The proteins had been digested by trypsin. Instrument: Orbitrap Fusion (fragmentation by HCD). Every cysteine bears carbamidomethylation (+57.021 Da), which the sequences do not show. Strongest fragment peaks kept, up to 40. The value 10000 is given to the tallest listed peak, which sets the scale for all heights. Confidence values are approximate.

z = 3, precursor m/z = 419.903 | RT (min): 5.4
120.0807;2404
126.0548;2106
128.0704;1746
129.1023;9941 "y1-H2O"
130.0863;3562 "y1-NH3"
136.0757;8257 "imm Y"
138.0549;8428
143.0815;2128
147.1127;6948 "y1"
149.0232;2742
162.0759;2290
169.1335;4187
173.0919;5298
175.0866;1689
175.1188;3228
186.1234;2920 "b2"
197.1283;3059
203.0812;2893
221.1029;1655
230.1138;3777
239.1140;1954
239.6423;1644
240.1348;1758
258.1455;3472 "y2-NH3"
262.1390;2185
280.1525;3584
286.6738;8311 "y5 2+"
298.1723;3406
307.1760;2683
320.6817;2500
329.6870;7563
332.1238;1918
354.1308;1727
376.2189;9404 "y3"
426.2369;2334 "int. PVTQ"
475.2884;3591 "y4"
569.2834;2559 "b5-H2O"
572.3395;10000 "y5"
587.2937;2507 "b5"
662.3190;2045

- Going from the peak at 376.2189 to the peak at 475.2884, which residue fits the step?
  The spacing of 99.0695 matches valine (V), whose residue mass is 99.0684.

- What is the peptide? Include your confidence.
  GKHTYVPVTQK
How sure: 0.99

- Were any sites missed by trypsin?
  1, after K2.

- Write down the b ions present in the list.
  b2 and b5.

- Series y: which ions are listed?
  y1, y3, y4 and y5.